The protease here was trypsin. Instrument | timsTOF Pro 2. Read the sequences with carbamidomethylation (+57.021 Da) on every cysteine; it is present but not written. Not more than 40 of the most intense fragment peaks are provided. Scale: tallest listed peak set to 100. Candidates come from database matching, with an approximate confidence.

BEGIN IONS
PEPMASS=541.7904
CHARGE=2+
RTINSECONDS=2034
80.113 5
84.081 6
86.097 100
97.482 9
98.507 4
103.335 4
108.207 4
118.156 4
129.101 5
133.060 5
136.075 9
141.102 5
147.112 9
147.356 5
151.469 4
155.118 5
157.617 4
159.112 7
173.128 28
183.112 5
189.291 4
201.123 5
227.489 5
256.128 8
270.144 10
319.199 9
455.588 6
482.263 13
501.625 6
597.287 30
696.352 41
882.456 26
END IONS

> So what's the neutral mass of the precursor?
1081.566 Da, obtained as 2 × (m/z − 1.00728).

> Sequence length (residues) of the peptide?
Residues: 10.

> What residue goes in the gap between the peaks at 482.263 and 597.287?
Measured gap 115.024 versus residue mass 115.027: a match to aspartate (D).

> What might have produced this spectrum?
1. LSSVVDYTAK - very high

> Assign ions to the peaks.
84.081 Imm-K-NH3 | 86.097 Imm-L/I | 129.101 y1-H2O | 136.075 Imm-Y | 147.112 y1 | 173.128 a2 | 183.112 b2-H2O | 201.123 b2 | 270.144 b3-H2O | 319.199 y3 | 482.263 y4 | 597.287 y5 | 696.352 y6 | 882.456 y8

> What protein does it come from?
40S ribosomal protein S7 (GSPATT00015772001, A0DCZ6), residues 69 to 78; number of other genes with the same peptide: 1.

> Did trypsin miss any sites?
Missed cleavages: none.